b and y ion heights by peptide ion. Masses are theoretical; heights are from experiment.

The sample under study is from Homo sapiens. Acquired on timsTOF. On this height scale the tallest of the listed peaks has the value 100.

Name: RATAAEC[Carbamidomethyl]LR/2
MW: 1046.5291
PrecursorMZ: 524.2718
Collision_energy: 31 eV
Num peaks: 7
448.234 76 y3
471.267 85 b5
600.310 60 b6
648.313 74 y5
760.341 48 b7
820.398 100 y7
891.435 21 y8

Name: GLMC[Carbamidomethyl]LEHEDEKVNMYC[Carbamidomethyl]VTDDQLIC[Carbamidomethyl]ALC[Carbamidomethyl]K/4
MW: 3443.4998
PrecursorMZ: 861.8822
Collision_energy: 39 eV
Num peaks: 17
491.265 33 y4
651.295 100 y5
704.311 21 b6
764.379 60 y6
841.370 6 b7
843.868 39 b14 2+
877.463 12 y7
879.897 53 y14 2+
925.400 38 b15 2+
1005.415 19 b16 2+
1005.522 35 y8
1054.949 55 b17 2+
1162.986 40 b19 2+
1220.500 76 b20 2+
1284.529 77 b21 2+
1342.577 40 b11
1441.645 14 b12

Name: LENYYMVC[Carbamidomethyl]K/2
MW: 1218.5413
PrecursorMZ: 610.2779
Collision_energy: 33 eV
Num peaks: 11
243.134 35 b2
307.143 55 y2
357.177 53 b3
406.212 56 y3
520.240 39 b4
537.252 100 y4
700.316 63 y5
863.379 90 y6
977.422 34 y7
1073.443 12 b8
1106.464 11 y8

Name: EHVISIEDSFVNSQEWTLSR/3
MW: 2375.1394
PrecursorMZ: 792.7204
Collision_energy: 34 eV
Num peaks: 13
460.235 52 y7 2+
505.743 100 b9 2+
579.277 45 b10 2+
662.362 52 y5
791.405 37 y6
857.900 39 b15 2+
905.934 41 y15 2+
919.463 29 y7
1006.495 27 y8
1010.479 30 b9
1120.538 28 y9
1157.547 34 b10
1219.607 27 y10

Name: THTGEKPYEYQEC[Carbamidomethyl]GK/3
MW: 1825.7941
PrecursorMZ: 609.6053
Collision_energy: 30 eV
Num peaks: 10
239.114 53 b2
340.162 81 b3
397.183 40 b4
603.775 10 b10 2+
654.321 65 b6
732.326 38 b12 2+
744.327 100 y12 2+
794.851 42 y13 2+
863.380 64 y14 2+
1076.435 12 y8

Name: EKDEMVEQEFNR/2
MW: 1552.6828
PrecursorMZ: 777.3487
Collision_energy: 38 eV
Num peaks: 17
289.162 39 y2
373.172 100 b3
436.230 36 y3
502.214 51 b4
565.273 18 y4
633.255 40 b5
693.331 53 y5
732.323 42 b6
822.374 67 y6
861.366 28 b7
921.442 50 y7
989.424 5 b8
1052.483 15 y8
1118.467 19 b9
1181.526 21 y9
1265.535 26 b10
1296.552 67 y10

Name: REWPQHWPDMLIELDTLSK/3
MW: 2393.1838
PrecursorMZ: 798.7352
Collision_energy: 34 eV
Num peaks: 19
234.145 56 y2
417.704 92 b6 2+
448.277 75 y4
472.230 55 b3
510.744 100 b7 2+
616.783 43 b9 2+
682.304 66 b10 2+
687.863 81 y12 2+
697.342 47 b5
780.903 67 y13 2+
805.430 43 y7
834.401 23 b6
849.432 88 y14 2+
918.514 40 y8
1020.480 37 b7
1024.488 59 b16 2+
1031.598 30 y9
1162.639 17 y10
1277.666 39 y11

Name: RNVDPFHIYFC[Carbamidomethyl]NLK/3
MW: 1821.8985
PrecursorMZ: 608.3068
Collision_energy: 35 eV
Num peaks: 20
370.220 14 b3
374.240 29 y3
433.717 81 b7 2+
485.247 83 b4
490.259 42 b8 2+
534.270 40 y4
571.791 5 b9 2+
582.299 21 b5
645.325 40 b10 2+
669.837 45 y10 2+
681.339 25 y5
725.340 49 b11 2+
727.350 25 y11 2+
729.368 100 b6
782.362 37 b12 2+
844.402 59 y6
866.427 26 b7
957.486 24 y7
979.511 20 b8
1142.574 25 b9

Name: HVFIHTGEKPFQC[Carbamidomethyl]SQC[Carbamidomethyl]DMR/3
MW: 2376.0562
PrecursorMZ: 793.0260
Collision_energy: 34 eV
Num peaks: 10
306.159 68 y2
384.203 6 b3
497.287 55 b4
796.308 77 y6
872.366 62 y14 2+
921.458 16 b8
940.895 54 y15 2+
1036.459 100 b17 2+
1049.553 19 b9
1231.465 35 y9

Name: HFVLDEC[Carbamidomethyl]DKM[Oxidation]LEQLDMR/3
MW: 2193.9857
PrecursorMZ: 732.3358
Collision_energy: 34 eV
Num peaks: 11
384.203 64 b3
421.186 48 y3
590.297 87 y9 2+
612.314 60 b5
662.329 100 y5
767.339 76 b12 2+
791.372 49 y6
901.387 11 b7
904.456 33 y7
906.402 69 y14 2+
955.936 79 y15 2+

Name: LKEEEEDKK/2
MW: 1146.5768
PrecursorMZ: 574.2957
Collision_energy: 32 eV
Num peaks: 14
242.186 6 b2
275.208 37 y2
371.229 35 b3
390.235 29 y3
500.271 9 b4
519.277 23 y4
629.314 10 b5
648.320 28 y5
758.357 9 b6
777.362 28 y6
873.384 26 b7
906.405 100 y7
1001.479 3 b8
1034.500 28 y8